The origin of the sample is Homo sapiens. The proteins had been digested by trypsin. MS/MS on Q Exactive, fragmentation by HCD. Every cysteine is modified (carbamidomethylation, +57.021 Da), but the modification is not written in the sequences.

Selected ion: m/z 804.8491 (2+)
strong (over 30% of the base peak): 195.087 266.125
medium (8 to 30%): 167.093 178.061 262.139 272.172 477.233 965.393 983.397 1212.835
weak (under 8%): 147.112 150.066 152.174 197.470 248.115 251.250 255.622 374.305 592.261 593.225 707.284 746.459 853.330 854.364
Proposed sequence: GHAFNVEFDDSQDK (confidence 99%)
Molecular formula: C69H97N19O26; Monoisotopic mass: 1607.6852 Da; Precursor error: -1.0 ppm; Explained intensity: 72%; Bonds covered: 9 of 13; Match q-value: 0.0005; Organism: Homo sapiens; Neutral mass: 1607.684 Da; Order not shown by the fragments: G1-H2, F4-V6, S11-Q12
Ions assigned:
147.112 → y1
167.093 → a2
195.087 → b2
248.115 → b3-18
262.139 → y2
266.125 → b3
477.233 → y4
592.261 → y5
707.284 → y6
854.364 → y7
965.393 → y8-18
983.397 → y8